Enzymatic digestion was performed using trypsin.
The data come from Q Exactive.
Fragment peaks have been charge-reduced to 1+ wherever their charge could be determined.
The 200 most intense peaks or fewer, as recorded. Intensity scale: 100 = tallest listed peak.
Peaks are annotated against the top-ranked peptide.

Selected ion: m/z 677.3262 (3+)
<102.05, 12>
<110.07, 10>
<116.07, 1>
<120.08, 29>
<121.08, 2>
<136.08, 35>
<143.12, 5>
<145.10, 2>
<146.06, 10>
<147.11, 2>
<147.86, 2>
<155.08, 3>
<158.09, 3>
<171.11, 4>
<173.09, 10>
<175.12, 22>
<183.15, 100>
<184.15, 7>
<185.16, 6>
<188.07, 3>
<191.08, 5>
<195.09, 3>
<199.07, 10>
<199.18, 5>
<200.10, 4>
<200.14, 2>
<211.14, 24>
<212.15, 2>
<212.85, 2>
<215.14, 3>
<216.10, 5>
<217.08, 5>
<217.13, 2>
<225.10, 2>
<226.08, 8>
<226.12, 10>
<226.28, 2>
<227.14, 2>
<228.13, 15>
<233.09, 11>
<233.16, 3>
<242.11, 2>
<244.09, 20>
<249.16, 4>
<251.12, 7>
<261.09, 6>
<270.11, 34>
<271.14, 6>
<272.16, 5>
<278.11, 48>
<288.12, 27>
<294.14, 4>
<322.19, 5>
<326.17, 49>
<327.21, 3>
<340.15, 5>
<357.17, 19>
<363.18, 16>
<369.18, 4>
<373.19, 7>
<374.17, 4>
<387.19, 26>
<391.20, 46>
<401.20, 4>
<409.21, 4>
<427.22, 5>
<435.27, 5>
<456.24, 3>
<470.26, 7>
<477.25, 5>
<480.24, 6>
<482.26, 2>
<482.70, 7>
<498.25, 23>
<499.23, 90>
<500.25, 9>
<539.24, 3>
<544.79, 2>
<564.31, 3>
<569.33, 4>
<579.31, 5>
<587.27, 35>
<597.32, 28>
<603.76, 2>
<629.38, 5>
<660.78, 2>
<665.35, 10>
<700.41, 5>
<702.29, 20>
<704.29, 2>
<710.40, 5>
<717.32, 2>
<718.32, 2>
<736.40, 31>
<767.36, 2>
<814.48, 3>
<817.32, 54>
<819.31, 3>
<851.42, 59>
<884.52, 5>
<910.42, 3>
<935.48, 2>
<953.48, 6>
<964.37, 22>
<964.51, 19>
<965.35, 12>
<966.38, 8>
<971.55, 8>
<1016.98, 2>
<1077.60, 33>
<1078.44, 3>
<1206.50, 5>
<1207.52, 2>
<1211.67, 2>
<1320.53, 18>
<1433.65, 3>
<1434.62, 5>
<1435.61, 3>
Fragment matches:
175.12  y1+ +R
363.18  y3+ +GM
587.27  y5+ +SH
294.14  y5++
702.29  y6+ +D
817.32  y7+ +D
964.37  y8+ +F
482.70  y8++
539.24  y9++ +L
1206.50  y10+ +E
603.76  y10++
660.78  y11++ +N
1433.65  y12+ +I
717.32  y12++
910.42  y16++
211.14  b2+ +PI
326.17  b3+ +D
427.22  b4+ +T
498.25  b5+ +A
597.32  b6+ +V
710.40  b7+ +I
953.48  b9+ +NE
158.09  y1-NH3+
242.11  y4-NH3++
409.21  b4-H2O+
480.24  b5-H2O+
579.31  b6-H2O+
935.48  b9-H2O+
183.15  a2+
470.26  a5+
569.33  a6+
270.11  int. DTA-H2O
272.16  int. TAV
288.12  int. DTA
357.17  int. INE
387.19  int. DTAV
401.20  int. IDTA
456.24  int. VINE
102.05  imm E
110.07  imm H
120.08  imm F
121.08  imm F isotope
184.15  a2+ isotope
212.15  b2+ isotope
Best match: PIDTAVINELFDDSHGMR (0.99)
Modifications: none | Theoretical neutral mass: 2028.9575 Da | Precursor error: -0.4 ppm | Explained intensity: 48% | Bond coverage: 14 of 17 | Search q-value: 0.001 | Measured neutral mass: 2028.957 Da